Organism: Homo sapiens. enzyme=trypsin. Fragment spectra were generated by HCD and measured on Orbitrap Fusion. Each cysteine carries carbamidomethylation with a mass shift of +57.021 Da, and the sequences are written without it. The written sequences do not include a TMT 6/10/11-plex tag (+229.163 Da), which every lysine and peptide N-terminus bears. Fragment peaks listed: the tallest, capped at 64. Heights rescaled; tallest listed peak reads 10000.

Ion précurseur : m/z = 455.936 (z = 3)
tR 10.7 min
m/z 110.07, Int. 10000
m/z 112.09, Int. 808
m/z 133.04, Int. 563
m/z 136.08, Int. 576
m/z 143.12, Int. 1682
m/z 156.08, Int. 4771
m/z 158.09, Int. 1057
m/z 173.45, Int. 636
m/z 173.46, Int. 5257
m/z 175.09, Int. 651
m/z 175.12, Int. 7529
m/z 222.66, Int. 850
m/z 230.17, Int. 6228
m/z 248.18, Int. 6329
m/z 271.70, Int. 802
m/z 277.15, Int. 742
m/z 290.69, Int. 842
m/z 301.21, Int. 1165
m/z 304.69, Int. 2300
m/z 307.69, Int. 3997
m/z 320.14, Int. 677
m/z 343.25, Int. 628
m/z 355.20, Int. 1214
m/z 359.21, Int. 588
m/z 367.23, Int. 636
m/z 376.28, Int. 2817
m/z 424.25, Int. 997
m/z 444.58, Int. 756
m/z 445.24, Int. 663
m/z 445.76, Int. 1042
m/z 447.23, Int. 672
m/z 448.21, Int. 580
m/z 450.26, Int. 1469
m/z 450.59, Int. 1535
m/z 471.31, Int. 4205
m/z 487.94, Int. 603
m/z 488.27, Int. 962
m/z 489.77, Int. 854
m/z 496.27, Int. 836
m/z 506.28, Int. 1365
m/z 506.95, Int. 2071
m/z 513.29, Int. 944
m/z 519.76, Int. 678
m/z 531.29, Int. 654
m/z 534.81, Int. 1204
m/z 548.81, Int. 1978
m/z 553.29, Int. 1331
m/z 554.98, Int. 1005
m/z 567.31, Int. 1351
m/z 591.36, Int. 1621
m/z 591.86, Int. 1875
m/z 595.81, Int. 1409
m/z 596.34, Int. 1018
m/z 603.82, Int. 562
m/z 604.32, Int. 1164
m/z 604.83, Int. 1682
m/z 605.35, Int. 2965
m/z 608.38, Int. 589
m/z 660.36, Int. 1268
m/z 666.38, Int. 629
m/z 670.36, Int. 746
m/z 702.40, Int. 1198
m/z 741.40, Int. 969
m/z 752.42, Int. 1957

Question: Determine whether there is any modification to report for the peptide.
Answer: No modification to report.

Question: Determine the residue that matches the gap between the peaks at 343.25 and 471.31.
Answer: Subtraction gives 128.06, which matches the residue mass of glutamine (Q) (128.06).

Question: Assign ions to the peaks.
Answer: 175.12 [y1 +R]; 222.66 [y3^2 +LR]; 343.25 [b1 +L]; 471.31 [b2 +Q]; 608.38 [b3 +H]; 304.69 [b3^2]; 596.34 [b8^2]; 158.09 [y1-17]; 670.36 [y5-17]; 741.40 [y6-17]; 450.26 [precursor-17^3]; 110.07 [H immonium]; 112.09 [R-17 immonium]; 230.17 [whole tag]; 450.59 [precursor-17^3 M+1]

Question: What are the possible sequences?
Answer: LQHANELRR (almost certain, 98%)

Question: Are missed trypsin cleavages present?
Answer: Count: 1. Location: after R8.